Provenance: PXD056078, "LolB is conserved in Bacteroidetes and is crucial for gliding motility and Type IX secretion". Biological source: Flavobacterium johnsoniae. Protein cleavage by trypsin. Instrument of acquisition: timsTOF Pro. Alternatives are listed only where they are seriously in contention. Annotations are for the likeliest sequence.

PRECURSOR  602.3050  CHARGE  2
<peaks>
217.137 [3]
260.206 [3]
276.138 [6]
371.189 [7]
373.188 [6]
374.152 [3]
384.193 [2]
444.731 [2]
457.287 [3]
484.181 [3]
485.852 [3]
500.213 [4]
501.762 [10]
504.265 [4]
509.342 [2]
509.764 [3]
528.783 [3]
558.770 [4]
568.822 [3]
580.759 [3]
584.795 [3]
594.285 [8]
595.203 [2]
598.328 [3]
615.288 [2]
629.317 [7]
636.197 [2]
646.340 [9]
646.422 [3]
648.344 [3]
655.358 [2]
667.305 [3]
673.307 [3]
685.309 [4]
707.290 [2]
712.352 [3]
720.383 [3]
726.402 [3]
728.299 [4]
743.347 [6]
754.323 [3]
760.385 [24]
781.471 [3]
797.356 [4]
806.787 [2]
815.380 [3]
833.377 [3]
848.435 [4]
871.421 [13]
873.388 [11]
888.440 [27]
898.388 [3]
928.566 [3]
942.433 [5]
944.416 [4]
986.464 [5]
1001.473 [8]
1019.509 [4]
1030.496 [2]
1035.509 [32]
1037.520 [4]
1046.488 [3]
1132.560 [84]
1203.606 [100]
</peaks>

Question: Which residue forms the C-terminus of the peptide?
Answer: That is lysine (K).

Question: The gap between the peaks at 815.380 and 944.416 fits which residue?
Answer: The difference is 129.036, which corresponds to glutamate (E), residue mass 129.043.

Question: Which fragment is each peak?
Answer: int PFQ 373.188 | y7²⁺ 444.731 | int QNQE 500.213 | int PFQNQ 615.288 | y5-NH3 629.317 | y5 646.340 | y6-NH3 743.347 | y6 760.385 | b7-H2O 797.356 | b7 815.380 | y7-NH3 871.421 | y7 888.440 | b8 944.416 | y8 1035.509 | y9 1132.560 | precursor 1203.606

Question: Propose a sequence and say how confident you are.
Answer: APFQNQEEIK
ID confidence: confident
Alternative assignments: none found

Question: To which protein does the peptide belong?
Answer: Phosphoribosylpyrophosphate synthetase (BKM63_04935, A0A1J7BY50), residues 10 to 19; it is shared, with other genes numbering 1.